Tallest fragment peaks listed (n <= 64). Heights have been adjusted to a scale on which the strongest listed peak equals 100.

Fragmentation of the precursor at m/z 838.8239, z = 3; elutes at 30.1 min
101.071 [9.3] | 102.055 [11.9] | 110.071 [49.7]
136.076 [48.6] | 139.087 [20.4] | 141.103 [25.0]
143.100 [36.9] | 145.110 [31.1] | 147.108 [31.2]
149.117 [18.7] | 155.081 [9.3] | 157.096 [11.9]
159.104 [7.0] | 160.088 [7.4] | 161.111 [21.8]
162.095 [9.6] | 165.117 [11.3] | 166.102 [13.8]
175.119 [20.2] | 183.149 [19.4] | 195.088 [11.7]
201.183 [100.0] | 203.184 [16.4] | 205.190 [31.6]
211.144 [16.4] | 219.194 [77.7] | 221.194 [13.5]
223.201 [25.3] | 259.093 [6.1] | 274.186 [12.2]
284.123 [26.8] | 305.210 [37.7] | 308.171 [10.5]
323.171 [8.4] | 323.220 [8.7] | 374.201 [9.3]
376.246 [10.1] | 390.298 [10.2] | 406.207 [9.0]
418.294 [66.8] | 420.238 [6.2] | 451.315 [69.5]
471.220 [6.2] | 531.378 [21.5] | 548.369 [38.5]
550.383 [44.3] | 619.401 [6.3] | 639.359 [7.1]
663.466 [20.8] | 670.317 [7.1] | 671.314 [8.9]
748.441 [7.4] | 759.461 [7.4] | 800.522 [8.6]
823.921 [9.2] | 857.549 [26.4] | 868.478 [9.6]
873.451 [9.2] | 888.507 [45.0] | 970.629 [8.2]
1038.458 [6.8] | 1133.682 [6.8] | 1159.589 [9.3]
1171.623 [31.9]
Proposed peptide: (itraq8)-ILGGNEPGEPIYIGHIVK(itraq8) (firm)
Modified residues: an iTRAQ 8-plex tag on the N-terminus and an iTRAQ 8-plex tag on K18
Monoisotopic mass: 2513.4467 Da
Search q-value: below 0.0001
Residues whose order the peaks leave open: G3-N5, P7-E9, P10-I11
Ions assigned: immonium E at 102.055 | immonium H at 110.071 | immonium Y at 136.076 | internal EPG at 284.123 | cleaved tag at 305.210 | internal IGH at 308.171 | a1 at 390.298 | b1 at 418.294 | y1 at 451.315 | b2 at 531.378 | y2 at 550.383 | y3 at 663.466 | b5 at 759.461 | y4 at 800.522 | y5 at 857.549 | b6 at 888.507 | y6 at 970.629 | y7 at 1133.682 | b9 at 1171.623

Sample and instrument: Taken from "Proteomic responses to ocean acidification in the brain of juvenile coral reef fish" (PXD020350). The specimen is from Acanthochromis polyacanthus. Conditions of this sample: material: whole brain; time: juvenile, 5 weeks old; extract: protein, tryptic peptides, SCX fractionated; mixed channels: control and elevated CO2 (short-term, long-term, inter-generational) for sensitive and tolerant parental phenotypes. The digestion used trypsin. The measurements were made on Q Exactive HF.